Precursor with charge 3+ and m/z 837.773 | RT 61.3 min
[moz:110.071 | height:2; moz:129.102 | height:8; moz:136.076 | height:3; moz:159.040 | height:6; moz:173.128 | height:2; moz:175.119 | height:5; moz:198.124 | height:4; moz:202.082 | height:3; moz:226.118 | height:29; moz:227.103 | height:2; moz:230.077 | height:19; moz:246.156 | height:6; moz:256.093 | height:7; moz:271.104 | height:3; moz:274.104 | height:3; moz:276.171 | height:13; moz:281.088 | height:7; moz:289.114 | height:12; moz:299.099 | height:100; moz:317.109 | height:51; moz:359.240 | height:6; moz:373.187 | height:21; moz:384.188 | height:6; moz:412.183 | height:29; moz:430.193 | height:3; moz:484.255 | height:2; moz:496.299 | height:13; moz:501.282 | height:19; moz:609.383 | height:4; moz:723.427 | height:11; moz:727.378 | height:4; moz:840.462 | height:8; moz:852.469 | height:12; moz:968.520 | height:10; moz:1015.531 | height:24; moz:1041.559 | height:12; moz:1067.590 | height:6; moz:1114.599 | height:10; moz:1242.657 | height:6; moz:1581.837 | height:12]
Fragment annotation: 175.12 y1 +R; 246.16 y2 +A; 359.24 y3 +L; 496.30 y4 +H; 609.38 y5 +I; 723.43 y6 +N; 852.47 y7 +E; 1015.53 y8 +Y; 1114.60 y9 +V; 1242.66 y10 +Q; 1581.84 y13 +PEI; 1041.56 y17++; 159.04 b1 +(+43.01)-D; 230.08 b2 +A; 317.11 b3 +S; 430.19 b4 +I; 299.10 b3-H2O; 412.18 b4-H2O; 202.08 a2; 289.11 a3; 198.12 int(PQ-CO); 226.12 int(PQ); 227.10 int(PE); 276.17 int(FK); 373.19 int(PQF); 501.28 int(PQFK); 727.38 int(PQFKPE); 110.07 Imm-H; 136.08 Imm-Y
Assignment: (+43.01)-DASIPQFKPEIQVYENIHLAR [99%]
PTMs: carbamylation on the N-terminus
Cleavages seen: 15 of 20
Source protein: Lymphocyte antigen 6 complex locus protein G6f (LY6G6F, Q5SQ64)
Protein's organism: Homo sapiens
Precursor neutral mass: 2510.297 Da
Stretches of unproven order: P5-K8, P9-I11

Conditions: The biological material was derived from Homo sapiens. Recorded for this sample: clinical group: histologically normal; time: adult; material: platelets; extract: basic reversed-phase peptide fractionation; method: basic reversed-phase fractionation, LTQ Orbitrap Velos; fraction: 23. The digest was prepared with trypsin. Tandem mass spectra were obtained by HCD.